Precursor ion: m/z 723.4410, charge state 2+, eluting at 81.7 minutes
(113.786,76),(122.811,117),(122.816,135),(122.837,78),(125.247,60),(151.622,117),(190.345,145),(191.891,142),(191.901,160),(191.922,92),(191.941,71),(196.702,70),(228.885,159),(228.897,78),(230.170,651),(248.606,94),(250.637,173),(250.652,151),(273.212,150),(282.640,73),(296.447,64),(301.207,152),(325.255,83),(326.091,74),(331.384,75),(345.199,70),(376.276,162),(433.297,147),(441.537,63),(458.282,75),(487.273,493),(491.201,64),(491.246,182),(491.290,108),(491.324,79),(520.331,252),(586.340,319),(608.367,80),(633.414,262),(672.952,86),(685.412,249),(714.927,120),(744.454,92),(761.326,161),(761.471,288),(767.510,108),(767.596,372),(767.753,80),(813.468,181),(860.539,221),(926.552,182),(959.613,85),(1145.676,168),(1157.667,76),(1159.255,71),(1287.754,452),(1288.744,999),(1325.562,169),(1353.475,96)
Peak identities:
* 230.170 = cleaved tag
* 273.212 = a(1)
* 301.207 = b(1)
* 376.276 = y(1)
* 433.297 = y(2)
* 487.273 = b(3)
* 520.331 = y(3)
* 586.340 = b(4)
* 633.414 = y(4)
* 685.412 = b(5)
* 714.927 = prec-NH3^2
* 744.454 = y(5)-NH3
* 761.471 = y(5)
* 813.468 = b(6)
* 860.539 = y(6)
* 926.552 = b(7)
* 959.613 = y(7)
* 1145.676 = y(9)
Top candidate: (+229.16)-AGEVVQLSGK(+229.16)
How sure: high, 99%
PTMs: a TMT 6/10/11-plex tag on the N-terminus and a TMT 6/10/11-plex tag on K10 | Elemental formula: C58[13C]8H114N14[15N]2O19 | Bond coverage: 8 of 9 | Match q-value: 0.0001 | Neutral mass: 1444.867 Da | Order taken from the database: G2-E3

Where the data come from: Sample source (organism): Lacticaseibacillus rhamnosus. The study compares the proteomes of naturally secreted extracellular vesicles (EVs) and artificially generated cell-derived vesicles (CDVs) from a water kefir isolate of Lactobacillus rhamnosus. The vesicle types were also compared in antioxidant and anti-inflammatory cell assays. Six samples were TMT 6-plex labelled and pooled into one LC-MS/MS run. Sample conditions: strain: BS-Pro-8 (KCTC 15876BP); material: bacterial vesicles (extracellular vesicles and cell-derived vesicles, pooled); method: TMT 6-plex, nano-LC C18, Orbitrap Exploris 480; tmt channels: extracellular vesicles and cell-derived vesicles. Enzymatic digestion was performed using trypsin. Acquired with HCD fragmentation.